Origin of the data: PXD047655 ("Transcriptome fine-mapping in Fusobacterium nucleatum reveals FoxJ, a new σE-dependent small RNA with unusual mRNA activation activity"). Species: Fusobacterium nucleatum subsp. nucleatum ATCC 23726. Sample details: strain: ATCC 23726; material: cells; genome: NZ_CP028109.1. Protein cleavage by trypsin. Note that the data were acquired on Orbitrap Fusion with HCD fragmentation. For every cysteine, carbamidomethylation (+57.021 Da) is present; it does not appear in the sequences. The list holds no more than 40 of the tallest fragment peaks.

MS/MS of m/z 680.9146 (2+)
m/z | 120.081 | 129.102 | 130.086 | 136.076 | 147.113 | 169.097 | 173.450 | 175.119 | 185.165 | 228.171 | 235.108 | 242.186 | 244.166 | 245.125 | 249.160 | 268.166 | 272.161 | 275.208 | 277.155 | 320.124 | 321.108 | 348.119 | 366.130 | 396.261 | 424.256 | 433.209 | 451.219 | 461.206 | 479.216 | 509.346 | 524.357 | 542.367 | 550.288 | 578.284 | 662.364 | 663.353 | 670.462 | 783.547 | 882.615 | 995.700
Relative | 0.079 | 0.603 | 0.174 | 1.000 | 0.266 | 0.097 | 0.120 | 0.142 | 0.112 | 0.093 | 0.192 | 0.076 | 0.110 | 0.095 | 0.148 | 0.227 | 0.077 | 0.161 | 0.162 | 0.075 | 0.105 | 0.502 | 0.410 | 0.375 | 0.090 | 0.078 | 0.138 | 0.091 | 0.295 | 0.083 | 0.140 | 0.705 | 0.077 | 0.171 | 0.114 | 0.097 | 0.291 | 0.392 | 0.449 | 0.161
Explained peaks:
mz,ion
147.113,y1 +K
275.208,y2 +K
542.367,y5 +PAV
670.462,y6 +K
783.547,y7 +I
882.615,y8 +V
995.700,y9 +L
366.130,b3 +N(+0.98)SY
479.216,b4 +L
578.284,b5 +V
129.102,y1-18
130.086,y1-17
348.119,b3-18
461.206,b4-18
451.219,a4
550.288,a5
169.097,internal-PA
228.171,internal-VK
242.186,internal-IK
249.160,internal-YL-28
268.166,internal-PAV
277.155,internal-YL
396.261,internal-KPAV
136.076,imm. Y
Sequence: N(+0.98)SYLVIKPAVKK - high, 98%
PTMs: deamidation on N1
Mass error: +1.5 ppm
Share of listed intensity explained: 81%
Organism: Fusobacterium nucleatum
Stretches of unproven order: N1-Y3, P8-V10